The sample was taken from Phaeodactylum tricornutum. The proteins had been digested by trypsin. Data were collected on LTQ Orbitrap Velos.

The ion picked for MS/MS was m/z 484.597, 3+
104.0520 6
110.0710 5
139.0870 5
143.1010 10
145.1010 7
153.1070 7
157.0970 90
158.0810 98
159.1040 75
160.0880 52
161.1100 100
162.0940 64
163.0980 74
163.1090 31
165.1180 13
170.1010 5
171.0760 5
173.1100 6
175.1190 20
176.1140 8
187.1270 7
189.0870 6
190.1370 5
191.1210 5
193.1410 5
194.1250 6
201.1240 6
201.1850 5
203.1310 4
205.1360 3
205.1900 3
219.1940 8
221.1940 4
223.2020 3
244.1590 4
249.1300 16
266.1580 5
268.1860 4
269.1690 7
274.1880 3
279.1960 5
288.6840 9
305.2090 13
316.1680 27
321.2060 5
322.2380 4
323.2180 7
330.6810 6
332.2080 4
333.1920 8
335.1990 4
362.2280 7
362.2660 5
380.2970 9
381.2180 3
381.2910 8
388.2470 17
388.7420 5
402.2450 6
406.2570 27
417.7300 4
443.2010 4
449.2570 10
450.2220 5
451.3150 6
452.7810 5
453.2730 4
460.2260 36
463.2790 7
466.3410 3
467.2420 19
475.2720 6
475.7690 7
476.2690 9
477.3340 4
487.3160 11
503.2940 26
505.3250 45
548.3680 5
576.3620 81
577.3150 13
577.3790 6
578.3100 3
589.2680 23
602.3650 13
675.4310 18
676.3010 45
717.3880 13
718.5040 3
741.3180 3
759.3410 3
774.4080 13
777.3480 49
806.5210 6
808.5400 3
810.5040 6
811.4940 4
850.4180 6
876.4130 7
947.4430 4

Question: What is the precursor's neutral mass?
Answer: The m/z less the proton mass (1.00728), all multiplied by 3, is 1450.769 Da.

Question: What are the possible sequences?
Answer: (itraq8)-TVAVTSEGNNR, 0.99

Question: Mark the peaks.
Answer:
b3	576.3620
y7	777.3480
b2	505.3250
y6	676.3010
y4	460.2260
b1	406.2570
y5	589.2680
y1	175.1190
b4	675.4310
intact tag	305.2090
b2-H2O	487.3160
y8	876.4130
a3	548.3680
a2	477.3340
y4-NH3	443.2010
y9	947.4430
y7-H2O	759.3410

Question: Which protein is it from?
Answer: proteasome endopeptidase complex (PHATRDRAFT_51691, B7FUL2), residues 200 to 210.